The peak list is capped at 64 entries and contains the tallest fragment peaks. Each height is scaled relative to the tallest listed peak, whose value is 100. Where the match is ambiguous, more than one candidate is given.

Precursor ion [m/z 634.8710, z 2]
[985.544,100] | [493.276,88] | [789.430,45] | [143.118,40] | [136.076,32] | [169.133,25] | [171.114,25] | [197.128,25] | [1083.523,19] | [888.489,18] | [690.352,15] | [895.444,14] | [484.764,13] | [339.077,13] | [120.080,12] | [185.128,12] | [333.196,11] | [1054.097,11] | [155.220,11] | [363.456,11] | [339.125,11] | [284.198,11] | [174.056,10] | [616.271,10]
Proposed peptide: GILPVVQQTWK (confidence 99%)
Chemical formula: C60H97N15O15 | Share of listed intensity explained: 71% | From protein: Acid phosphatase (AO090011000300, Q2U0U6) | Protein positions: 367-377 | Precursor neutral mass: 1267.727 Da | Peptide ends: one end was not made by the enzyme
Ions assigned: 333.196 is y2 | 690.352 is y5 | 789.430 is y6 | 888.489 is y7 | 985.544 is y8 | 493.276 is y8^2 | 171.114 is b2 | 284.198 is b3 | 484.764 is y8-NH3^2 | 143.118 is a2 | 169.133 is int. PV-CO | 197.128 is int. PV

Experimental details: The study's record names Lathyrus oleraceus and Aspergillus oryzae RIB40. Sample details: material: aqueous extract of colonized pea; time: 7 days; medium: whole yellow pea (solid-state fermentation). Digested with trypsin. The data come from Orbitrap Exploris 480.